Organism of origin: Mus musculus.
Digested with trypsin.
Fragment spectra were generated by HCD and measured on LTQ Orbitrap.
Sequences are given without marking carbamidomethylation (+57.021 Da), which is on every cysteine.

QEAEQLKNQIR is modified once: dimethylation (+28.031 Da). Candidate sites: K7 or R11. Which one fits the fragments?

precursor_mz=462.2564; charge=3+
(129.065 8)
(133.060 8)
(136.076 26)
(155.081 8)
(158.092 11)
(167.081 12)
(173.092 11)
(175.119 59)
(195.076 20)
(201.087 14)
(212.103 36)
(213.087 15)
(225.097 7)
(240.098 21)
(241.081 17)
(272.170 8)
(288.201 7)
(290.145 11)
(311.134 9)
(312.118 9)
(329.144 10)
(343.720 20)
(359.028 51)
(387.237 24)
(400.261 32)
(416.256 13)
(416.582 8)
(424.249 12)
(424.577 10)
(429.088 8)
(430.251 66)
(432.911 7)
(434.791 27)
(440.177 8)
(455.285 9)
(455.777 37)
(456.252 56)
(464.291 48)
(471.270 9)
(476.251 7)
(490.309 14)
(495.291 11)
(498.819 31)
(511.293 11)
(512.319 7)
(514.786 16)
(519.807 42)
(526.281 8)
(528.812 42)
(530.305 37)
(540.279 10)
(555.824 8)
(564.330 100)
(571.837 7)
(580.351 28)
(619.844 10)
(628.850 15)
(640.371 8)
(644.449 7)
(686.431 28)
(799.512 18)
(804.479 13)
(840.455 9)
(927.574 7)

The site turns out to be K7: QEAEQLK[+28.0313]NQIR. Fits K7, not R11: y1 at 175.119, y2 at 288.201 and y4 at 530.305.

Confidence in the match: high
Ion assignments: 158.092 y1-17; 173.092 internal EA-28; 175.119 y1; 201.087 internal EA; 240.098 b2-18; 241.081 b2-17; 288.201 y2; 311.134 b3-18; 312.118 b3-17; 329.144 b3; 343.720 y5^2; 400.261 y6^2; 440.177 b4-18; 455.777 y7-17^2; 456.252 precursor-18^3; 464.291 y7^2; 476.251 b8-18^2; 512.319 internal QLK[+28.0313]N; 519.807 y8-18^2; 528.812 y8^2; 530.305 y4; 540.279 b9-18^2; 564.330 y9^2; 619.844 y10-18^2; 628.850 y10^2; 686.431 y5; 799.512 y6; 927.574 y7